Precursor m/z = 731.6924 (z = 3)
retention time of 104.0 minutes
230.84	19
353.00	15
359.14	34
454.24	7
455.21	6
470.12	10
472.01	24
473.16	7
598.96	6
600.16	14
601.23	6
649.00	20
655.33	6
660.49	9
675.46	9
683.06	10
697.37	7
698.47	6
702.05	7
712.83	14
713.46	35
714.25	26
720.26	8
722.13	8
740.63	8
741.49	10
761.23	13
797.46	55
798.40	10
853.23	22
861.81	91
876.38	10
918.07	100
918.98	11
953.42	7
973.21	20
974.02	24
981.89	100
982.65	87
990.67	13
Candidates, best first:
1. TEQLQLDTAMWDTAQAKDK (99%)
Theoretical neutral mass: 2192.0419 Da | Matched intensity: 61% | Bonds covered: 9 of 18 | Taxon: Escherichia coli | Order not fixed by the main ion series: T1-E2, T8-W11, A14-K19
Ion assignments:
230.84  b2
359.14  b3
454.24  b4-H2O
472.01  b4
473.16  b4 isotope
600.16  b5
601.23  b5 isotope
660.49  y6
683.06  y12^2
713.46  b6
740.63  y13^2
761.23  y7
797.46  y14^2
861.81  y15^2
876.38  y8
918.07  y16^2
981.89  y17^2

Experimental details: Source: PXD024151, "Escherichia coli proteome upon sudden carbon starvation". The sample was obtained from Escherichia coli. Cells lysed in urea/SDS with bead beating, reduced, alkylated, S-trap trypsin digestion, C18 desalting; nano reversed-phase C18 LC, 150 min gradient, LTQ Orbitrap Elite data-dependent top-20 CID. Sample details: material: cells. The digesting enzyme was trypsin. The mass spectrometer used was LTQ Orbitrap Elite, with CID as the fragmentation method. Fragments were measured at unit resolution, so match them within 0.5 m/z.